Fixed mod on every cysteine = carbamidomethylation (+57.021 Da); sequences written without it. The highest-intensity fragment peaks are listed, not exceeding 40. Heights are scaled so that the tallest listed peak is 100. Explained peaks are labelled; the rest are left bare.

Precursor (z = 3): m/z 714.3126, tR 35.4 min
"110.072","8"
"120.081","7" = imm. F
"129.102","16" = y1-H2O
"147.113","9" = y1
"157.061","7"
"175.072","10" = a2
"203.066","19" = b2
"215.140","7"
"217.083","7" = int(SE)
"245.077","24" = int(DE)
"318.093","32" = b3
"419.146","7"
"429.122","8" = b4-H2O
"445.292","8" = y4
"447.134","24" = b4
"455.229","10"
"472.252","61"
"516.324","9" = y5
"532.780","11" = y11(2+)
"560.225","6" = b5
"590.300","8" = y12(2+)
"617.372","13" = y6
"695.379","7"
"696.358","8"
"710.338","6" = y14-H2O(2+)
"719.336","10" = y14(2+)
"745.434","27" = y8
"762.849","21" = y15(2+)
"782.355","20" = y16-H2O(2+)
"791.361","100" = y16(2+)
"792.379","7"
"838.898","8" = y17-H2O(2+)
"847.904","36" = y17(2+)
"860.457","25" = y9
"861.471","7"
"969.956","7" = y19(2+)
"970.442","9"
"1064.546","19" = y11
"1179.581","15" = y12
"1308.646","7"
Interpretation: SDDELGSEEDGFDGATAAARK (almost certain, 99%)
Monoisotopic mass: 2139.9192 Da | Matched intensity: 78% | Bonds covered: 14 of 20 | Stretches of unproven order: S1-D2, G11-F12, G14-A15, A18-R20

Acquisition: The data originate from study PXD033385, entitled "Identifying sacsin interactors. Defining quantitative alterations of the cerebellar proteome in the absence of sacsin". Organisms in this study: Homo sapiens and Mus musculus. Recorded for this sample: strain: C57BL/6; material: cerebellum; genotype: Sacs knockout; extract: whole tissue lysate (8 M urea); method: Orbitrap Exploris 480. Proteins were proteolysed with trypsin. Fragmented by HCD.